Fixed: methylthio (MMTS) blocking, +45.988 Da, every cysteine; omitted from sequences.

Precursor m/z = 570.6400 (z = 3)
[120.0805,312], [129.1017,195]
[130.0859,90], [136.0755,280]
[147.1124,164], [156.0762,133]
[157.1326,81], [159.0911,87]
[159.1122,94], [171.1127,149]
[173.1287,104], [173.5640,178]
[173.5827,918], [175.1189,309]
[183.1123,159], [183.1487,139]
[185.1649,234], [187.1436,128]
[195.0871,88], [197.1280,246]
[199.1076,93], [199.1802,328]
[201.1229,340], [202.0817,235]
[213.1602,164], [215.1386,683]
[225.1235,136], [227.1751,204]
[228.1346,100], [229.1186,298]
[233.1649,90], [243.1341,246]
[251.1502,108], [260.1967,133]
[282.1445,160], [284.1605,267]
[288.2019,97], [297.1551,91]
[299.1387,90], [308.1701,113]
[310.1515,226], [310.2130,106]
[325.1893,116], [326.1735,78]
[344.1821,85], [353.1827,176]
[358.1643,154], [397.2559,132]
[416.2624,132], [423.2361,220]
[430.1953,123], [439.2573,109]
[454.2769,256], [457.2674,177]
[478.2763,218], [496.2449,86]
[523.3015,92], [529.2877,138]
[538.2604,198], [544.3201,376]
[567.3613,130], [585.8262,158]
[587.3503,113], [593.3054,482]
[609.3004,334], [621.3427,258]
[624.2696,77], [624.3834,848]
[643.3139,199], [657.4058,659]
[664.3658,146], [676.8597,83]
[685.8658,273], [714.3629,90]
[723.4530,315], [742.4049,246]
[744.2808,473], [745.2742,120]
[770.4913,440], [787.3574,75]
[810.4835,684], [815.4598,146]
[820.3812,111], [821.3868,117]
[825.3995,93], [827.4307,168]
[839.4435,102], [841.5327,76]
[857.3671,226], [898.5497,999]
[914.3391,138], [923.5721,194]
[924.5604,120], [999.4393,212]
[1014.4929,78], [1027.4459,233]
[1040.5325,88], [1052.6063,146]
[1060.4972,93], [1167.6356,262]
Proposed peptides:
#1 IDSNLDELSVGLGHLK (confident, 99%)
Calculated monoisotopic mass: 1708.8996 Da | Explained intensity: 20% | Bond coverage: 13 of 15 | Species: Mus musculus | Neutral mass: 1708.898 Da
Interpreted peaks: 129.10 [y1-H2O], 130.09 [y1-NH3], 147.11 [y1], 201.12 [a2], 229.12 [b2], 260.20 [y2], 397.26 [y3], 430.20 [b4], 454.28 [y4], 567.36 [y5], 624.38 [y6], 723.45 [y7], 810.48 [y8], 923.57 [y9], 1052.61 [y10], 1167.64 [y11]

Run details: The sample originates from Mus musculus. The study compares the lacrimal gland proteome of a mouse model of Sjögren's disease and aqueous-deficient dry eye with wild-type control mice. Lacrimal glands from 38-week-old male NOD-derived NOR/LtJ mice and age- and sex-matched BALB/c controls were analysed by label-free quantitative proteomics. Recorded for this sample: material: lacrimal gland; strain: NOR/LtJ (NOD-derived); health: Sjögren's disease model (dry eye); time: 38 weeks of age; extract: urea lysate, S-Trap tryptic digest. The proteins were cleaved with trypsin. MS instrument: Orbitrap Fusion ETD | fragmentation: HCD.